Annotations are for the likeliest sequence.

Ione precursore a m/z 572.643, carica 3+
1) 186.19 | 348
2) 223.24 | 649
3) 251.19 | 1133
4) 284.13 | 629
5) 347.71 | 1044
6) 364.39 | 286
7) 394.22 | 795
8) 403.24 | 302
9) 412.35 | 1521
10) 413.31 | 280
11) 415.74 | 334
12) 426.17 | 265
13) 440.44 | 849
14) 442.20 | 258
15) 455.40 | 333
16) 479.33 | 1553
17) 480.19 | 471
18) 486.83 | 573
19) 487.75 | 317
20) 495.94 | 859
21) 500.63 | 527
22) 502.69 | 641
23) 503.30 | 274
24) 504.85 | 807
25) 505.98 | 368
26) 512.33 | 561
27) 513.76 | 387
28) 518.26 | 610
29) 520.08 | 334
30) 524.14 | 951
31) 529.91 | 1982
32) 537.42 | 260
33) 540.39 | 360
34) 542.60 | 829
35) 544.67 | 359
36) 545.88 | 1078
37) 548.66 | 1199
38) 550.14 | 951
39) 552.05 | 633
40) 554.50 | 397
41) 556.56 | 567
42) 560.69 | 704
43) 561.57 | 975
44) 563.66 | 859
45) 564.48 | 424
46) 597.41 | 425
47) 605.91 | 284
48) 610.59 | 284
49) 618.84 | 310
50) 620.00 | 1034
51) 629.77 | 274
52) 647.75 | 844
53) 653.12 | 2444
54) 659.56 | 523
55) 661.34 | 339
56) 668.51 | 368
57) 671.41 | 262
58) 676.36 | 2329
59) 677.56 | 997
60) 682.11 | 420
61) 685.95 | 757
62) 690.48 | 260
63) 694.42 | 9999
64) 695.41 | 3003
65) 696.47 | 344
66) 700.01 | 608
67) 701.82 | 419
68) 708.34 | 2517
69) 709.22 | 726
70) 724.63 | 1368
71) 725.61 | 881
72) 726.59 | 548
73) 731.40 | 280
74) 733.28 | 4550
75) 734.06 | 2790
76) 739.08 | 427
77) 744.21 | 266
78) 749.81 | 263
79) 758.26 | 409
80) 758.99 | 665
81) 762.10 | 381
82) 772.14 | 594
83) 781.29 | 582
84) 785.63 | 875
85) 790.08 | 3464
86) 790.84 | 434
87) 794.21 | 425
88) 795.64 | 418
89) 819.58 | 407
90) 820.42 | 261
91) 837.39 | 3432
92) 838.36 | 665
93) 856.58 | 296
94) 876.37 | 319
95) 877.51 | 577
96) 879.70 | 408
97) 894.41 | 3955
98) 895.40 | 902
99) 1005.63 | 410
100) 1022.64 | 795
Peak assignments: 694.42 is y7 | 733.28 is y14 2+ | 894.41 is b8 | 790.08 is y15 2+ | 837.39 is b7 | 695.41 is y7 13C | 708.34 is b6 | 653.12 is b12 2+ | 479.33 is b4 | 412.35 is y4 | 724.63 is y14-H2O 2+ | 251.19 is b2 | 347.71 is y7 2+ | 524.14 is b15 3+ | 895.40 is b8 13C | 785.63 is b15 2+ | 495.94 is y10-H2O 2+ | 440.44 is y9 2+ | 504.85 is y10 2+ | 394.22 is y4-H2O | 709.22 is b6 13C | 838.36 is b7 13C | 480.19 is b4 13C | 597.41 is y6 | 540.39 is y5 | 413.31 is y4 13C
Candidates:
1. HLLDNDEGKPGKPPAK, probability 99%
Modifications: none; Elemental formula: C75H122N22O24; Monoisotopic mass: 1714.9002 Da; Share of listed intensity explained: 53%; Bonds covered: 11 of 15; From protein: Calpastatin (CAST, A0A8C0N720); Position in protein: 711-726; Measured neutral mass: 1714.907 Da; Residues whose order the peaks leave open: L3-D4, N5-D6, P13-A15

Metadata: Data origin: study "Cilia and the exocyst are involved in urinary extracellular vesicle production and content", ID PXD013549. Sample origin: Canis lupus familiaris. Conditions of this sample: strain: MDCK; material: extracellular vesicles from conditioned medium; medium: MEM with 5% exosome-depleted FBS; extract: ultracentrifugation pellet, tryptic digest. Protease: trypsin. Instrument: LTQ Orbitrap Elite. The fragment scans are low resolution (about ±0.5 m/z).